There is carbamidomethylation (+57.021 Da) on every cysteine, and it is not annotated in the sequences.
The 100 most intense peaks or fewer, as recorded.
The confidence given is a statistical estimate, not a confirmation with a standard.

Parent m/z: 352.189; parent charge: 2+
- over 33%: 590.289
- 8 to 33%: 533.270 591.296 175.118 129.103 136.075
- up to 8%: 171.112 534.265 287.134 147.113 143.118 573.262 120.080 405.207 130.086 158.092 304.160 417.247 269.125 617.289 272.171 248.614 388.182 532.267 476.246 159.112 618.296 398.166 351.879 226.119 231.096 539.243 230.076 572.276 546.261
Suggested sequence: IGGATER
Certainty: 99%
Monoisotopic mass: 702.3661 Da
Share of listed intensity explained: 72%
Measured neutral mass: 702.363 Da
Residues whose order the peaks leave open: none
Peak labels: 175.118 (y1), 304.160 (y2), 405.207 (y3), 476.246 (y4), 533.270 (y5), 590.289 (y6), 171.112 (b2), 158.092 (y1-NH3), 287.134 (y2-NH3), 388.182 (y3-NH3), 572.276 (y6-H2O), 573.262 (y6-NH3), 143.118 (a2), 231.096 (TE internal), 591.296 (y6 M+1)

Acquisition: Taxonomy: Rattus norvegicus. The protease used was trypsin. Analysis was carried out on Q Exactive.